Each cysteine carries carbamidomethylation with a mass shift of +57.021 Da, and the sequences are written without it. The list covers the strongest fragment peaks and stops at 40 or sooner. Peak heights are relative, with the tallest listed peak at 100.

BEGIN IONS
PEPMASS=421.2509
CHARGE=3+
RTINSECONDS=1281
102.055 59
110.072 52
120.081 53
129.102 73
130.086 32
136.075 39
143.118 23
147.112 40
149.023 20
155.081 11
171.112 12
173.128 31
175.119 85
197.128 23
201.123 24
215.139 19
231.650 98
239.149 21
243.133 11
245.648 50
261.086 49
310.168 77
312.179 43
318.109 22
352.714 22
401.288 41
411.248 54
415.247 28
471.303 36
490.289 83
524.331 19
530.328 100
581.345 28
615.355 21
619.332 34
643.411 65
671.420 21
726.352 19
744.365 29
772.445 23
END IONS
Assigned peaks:
mz,ion
175.119,y1 +R
401.288,y3 +LI
530.328,y4 +E
643.411,y5 +I
772.445,y6 +E
490.289,b4
245.648,b4²⁺
619.332,b5 +E
310.168,b5²⁺
239.149,b2-NH3
120.081,b2-NH3²⁺
415.247,precursor-H2O³⁺
215.139,internal-EI-CO
243.133,internal-EI
102.055,imm E
110.072,imm H
Ranking:
1) VRPHEIELIR [confident, 99%]
PTMs: none
Elemental formula: C56H96N18O15
Monoisotopic mass: 1260.7303 Da
Error: +0.5 ppm
Matched intensity: 51%
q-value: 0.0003
Order not shown by the fragments: V1-H4

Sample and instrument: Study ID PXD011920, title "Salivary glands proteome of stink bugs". Proteins were cut into peptides with trypsin. Instrument used: Q Exactive Plus.